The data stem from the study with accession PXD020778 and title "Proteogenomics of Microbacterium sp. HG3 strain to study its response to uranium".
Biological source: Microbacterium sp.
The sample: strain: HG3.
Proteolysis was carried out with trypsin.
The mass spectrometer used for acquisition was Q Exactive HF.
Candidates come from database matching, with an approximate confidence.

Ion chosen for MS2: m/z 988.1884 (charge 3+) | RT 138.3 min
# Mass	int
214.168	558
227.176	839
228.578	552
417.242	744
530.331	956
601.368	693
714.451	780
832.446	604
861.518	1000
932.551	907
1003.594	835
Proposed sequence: IIADTTPSSLLADTGTSDAEAAFLALIER
How sure: 90%
PTMs: none
Elemental formula: C129H212N32O47
Precursor mass error: +8.5 ppm
Share of listed intensity explained: 80%
Bonds covered: 8 of 28
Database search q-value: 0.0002
Residues the ladder does not order: A3-E20, I27-R29
Peaks accounted for: y7 (861.518); y4 (530.331); y8 (932.551); b2 (227.176); y9 (1003.594); y6 (714.451); y3 (417.242); y5 (601.368)